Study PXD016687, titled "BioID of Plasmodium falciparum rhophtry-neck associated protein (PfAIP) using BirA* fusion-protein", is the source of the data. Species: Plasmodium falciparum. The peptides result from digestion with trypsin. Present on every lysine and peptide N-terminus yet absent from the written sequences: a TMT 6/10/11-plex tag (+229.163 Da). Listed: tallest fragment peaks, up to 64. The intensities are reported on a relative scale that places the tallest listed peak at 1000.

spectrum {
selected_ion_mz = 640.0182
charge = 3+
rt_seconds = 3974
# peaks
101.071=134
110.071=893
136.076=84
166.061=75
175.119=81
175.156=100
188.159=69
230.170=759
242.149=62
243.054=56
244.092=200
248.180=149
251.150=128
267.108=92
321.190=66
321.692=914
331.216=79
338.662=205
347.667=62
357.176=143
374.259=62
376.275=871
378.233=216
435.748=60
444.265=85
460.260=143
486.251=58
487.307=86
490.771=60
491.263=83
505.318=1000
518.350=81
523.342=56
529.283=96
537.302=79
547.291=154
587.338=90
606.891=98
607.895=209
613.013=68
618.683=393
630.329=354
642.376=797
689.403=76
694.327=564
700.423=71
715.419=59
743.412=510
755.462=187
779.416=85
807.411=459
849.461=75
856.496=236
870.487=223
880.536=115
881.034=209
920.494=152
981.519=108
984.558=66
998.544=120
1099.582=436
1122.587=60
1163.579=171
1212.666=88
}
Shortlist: {"TESM[Oxidation]IIQDIHEK": "99%"}
Formula: C77[13C]8H142N18[15N]2O27S; Monoisotopic mass: 1917.0283 Da; Precursor mass error: +2.3 ppm; Bonds covered: 11 of 11; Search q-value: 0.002; Organism: Plasmodium falciparum; Neutral mass: 1917.033 Da; Stretches of unproven order: none
Ion assignments:
m/z 505.318: y2
m/z 321.692: y3^2
m/z 110.071: imm(H)
m/z 376.275: y1
m/z 642.376: y3
m/z 230.170: whole tag
m/z 694.327: b4
m/z 743.412: b5-64
m/z 807.411: b5
m/z 1099.582: b8-64
m/z 618.683: prec-64^3
m/z 630.329: b4-64
m/z 856.496: b6-64
m/z 870.487: y5
m/z 378.233: y4^2
m/z 244.092: int. QD
m/z 755.462: y4
m/z 1163.579: b8
m/z 547.291: b3
m/z 920.494: b6
m/z 357.176: int. IQD
m/z 460.260: b2
m/z 101.071: imm(Q)
m/z 251.150: int. IH
m/z 998.544: y6
m/z 981.519: y6-17
m/z 529.283: b3-18
m/z 267.108: int. HE
m/z 1212.666: b9-64
m/z 487.307: y2-18
m/z 779.416: a5
m/z 491.263: y6-17^2
m/z 331.216: b1
m/z 984.558: b7-64
m/z 242.149: int. IQ
m/z 435.748: y5^2
m/z 490.771: y6-18^2